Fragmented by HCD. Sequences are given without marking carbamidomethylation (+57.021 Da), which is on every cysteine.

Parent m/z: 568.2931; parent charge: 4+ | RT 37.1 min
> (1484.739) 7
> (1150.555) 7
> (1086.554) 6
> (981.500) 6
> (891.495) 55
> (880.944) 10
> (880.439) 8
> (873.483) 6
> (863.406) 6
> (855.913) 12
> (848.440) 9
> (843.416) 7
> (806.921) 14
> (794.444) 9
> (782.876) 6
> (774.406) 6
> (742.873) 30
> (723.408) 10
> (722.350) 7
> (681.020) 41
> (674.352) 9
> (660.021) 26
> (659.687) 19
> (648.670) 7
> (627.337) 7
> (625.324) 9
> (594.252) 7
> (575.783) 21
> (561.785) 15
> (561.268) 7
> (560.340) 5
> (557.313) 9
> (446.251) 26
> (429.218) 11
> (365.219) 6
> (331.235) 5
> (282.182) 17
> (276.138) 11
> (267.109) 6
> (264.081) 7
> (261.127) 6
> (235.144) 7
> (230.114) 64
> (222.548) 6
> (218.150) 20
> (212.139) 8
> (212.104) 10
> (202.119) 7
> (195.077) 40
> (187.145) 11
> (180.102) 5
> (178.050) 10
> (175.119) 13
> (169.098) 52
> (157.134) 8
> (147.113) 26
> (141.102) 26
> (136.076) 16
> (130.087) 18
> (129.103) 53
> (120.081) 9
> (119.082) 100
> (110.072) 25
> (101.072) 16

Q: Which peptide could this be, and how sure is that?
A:
* TQPAIM(+15.99)KPTEEHPAYTQIAK, probability 99%

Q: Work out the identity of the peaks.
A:
101.07  Imm-Q
110.07  Imm-H
129.10  y1-H2O
130.09  y1-NH3
136.08  Imm-Y
141.10  internal PA-CO
147.11  y1
169.10  internal PA
202.12  a2
212.10  b2-H2O
218.15  y2
230.11  b2
261.13  internal IM(+15.99)
267.11  internal EH
276.14  internal M(+15.99)K
282.18  internal PAI
331.24  y3
429.22  internal PAIM(+15.99)
446.25  y8^2
557.31  internal PAIM(+15.99)K
560.34  y5
561.27  internal PAYTQ
594.25  internal PTEEH
648.67  y17^3
674.35  internal PAYTQI
681.02  y18^3
723.41  y6
742.87  y13^2
794.44  y7
806.92  y14^2
848.44  y15-CH4SO^2
855.91  b15^2
873.48  y8-H2O
880.44  y15^2
880.94  y15^2 isotope
891.50  y8
1484.74  y13

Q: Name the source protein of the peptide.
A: Secretory carrier-associated membrane protein 1 (SCAMP1, O15126), residues 59 to 78.

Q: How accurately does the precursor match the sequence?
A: The mass error is +0.9 ppm, as the calculated m/z is 568.2926.